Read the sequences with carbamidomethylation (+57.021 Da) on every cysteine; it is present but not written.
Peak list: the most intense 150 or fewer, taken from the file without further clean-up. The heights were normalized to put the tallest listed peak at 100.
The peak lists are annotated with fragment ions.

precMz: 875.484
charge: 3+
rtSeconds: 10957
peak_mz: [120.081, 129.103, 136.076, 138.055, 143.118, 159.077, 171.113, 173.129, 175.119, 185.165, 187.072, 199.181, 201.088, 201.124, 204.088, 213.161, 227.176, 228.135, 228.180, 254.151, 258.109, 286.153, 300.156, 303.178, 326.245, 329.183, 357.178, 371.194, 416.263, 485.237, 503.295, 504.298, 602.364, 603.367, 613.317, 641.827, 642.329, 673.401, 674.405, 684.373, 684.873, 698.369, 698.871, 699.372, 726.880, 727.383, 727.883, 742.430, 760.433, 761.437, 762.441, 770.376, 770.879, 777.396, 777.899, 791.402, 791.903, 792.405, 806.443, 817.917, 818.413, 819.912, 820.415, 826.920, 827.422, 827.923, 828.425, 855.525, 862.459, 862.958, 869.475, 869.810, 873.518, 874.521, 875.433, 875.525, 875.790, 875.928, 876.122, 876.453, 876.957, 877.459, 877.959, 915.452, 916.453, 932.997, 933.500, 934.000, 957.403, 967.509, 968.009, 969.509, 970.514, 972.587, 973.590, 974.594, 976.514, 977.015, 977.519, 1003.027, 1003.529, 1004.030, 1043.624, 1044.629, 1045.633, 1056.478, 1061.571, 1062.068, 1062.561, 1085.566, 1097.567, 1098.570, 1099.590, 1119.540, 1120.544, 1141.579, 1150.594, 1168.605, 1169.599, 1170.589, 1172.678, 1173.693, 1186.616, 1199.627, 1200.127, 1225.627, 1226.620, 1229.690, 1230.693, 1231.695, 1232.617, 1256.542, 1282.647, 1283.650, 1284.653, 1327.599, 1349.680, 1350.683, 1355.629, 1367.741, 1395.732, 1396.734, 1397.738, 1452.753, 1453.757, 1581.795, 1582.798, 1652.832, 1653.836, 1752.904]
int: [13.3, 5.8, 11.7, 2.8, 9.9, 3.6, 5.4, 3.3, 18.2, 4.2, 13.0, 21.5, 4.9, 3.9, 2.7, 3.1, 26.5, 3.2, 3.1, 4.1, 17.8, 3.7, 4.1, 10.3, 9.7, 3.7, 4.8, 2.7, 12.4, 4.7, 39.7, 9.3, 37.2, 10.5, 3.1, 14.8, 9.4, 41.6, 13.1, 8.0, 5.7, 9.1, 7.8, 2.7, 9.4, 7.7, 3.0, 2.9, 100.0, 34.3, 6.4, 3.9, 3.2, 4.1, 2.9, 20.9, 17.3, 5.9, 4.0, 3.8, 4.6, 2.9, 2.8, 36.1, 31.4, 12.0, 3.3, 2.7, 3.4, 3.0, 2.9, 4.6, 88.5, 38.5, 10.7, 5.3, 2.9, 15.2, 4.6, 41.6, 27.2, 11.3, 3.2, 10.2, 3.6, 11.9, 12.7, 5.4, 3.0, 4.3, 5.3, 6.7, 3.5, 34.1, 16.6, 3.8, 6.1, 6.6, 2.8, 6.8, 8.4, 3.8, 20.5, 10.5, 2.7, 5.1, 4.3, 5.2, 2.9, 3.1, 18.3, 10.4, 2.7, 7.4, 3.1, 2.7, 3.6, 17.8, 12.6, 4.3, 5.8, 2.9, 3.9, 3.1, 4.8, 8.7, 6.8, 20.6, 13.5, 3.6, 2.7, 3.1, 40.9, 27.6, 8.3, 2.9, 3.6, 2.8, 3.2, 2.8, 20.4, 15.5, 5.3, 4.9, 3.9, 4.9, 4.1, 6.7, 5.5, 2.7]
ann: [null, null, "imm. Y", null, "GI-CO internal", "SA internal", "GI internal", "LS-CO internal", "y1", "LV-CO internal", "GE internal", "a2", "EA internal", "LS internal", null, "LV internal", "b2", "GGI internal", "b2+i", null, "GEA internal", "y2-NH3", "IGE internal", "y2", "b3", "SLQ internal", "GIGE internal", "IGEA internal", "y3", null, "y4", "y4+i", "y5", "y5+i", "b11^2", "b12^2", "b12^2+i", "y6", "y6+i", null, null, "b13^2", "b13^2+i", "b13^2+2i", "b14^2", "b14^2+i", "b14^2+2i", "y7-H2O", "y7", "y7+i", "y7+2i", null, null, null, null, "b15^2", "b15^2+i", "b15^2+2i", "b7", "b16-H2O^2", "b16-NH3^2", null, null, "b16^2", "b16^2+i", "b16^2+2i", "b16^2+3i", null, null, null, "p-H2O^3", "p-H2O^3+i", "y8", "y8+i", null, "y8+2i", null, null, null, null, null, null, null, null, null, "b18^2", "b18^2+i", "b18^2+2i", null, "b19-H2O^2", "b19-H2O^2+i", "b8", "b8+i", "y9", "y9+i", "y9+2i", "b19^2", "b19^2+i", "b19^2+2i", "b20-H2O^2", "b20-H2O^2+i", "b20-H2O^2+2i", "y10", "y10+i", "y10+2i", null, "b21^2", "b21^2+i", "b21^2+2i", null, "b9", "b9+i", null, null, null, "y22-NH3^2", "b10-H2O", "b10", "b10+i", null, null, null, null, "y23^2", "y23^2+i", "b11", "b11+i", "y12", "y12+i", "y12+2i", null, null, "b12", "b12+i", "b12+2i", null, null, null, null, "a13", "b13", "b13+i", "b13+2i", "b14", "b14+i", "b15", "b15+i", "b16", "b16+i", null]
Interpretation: ILVVEDHYQAGGIGEAVLSAVSLQR
Conf.: 99%
Other possibilities: none
Theoretical neutral mass: 2623.3970 Da
Neutral mass: 2623.430 Da

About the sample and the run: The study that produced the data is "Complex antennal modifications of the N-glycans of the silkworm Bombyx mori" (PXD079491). This one is from Bombyx mori. Proteins were cut into peptides with trypsin. The spectra come from Q Exactive HF, and fragmentation was by HCD.